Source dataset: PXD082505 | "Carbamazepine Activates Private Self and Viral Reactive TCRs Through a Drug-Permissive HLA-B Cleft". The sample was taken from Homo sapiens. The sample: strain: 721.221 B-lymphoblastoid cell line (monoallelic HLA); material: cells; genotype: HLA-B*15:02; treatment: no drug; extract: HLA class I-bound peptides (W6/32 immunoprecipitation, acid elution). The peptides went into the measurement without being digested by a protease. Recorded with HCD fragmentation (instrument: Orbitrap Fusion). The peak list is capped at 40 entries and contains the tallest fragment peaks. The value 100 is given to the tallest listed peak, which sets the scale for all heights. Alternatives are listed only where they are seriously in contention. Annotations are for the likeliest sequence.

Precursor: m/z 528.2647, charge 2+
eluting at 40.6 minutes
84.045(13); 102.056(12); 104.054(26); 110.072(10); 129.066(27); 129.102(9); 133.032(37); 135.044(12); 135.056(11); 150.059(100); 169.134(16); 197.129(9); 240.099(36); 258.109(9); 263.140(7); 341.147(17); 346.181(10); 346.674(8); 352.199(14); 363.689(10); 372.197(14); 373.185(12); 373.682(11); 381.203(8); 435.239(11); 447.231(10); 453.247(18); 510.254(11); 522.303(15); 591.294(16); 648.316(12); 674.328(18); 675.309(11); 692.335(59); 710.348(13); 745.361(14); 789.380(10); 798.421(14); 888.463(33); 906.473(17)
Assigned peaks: y_1 at 150.059; y_3 at 346.181; y_4 at 447.231; y_7 at 798.421; b_2 at 258.109; b_6 at 710.348; b_8 at 906.473; b_2-H2O at 240.099; b_3-H2O at 341.147; b_5-H2O at 591.294; b_6-H2O at 692.335; b_6-H2O^2+ at 346.674; b_8-H2O at 888.463; a_1 at 102.056; PV-CO internal at 169.134; PV internal at 197.129; TLH internal at 352.199; HTPV internal at 435.239; TLHT internal at 453.247; imm E-H2O at 84.045; imm M at 104.054; imm H at 110.072
Best match: EQTLHTPVM - 95%
PTMs: none
Elemental formula: C45H74N12O15S
Precursor mass error: +2.9 ppm
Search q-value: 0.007
Source protein: Cohesin subunit SA-2 (STAG2, Q8N3U4)
Stretches of unproven order: E1-Q2, T3-H5, P7-V8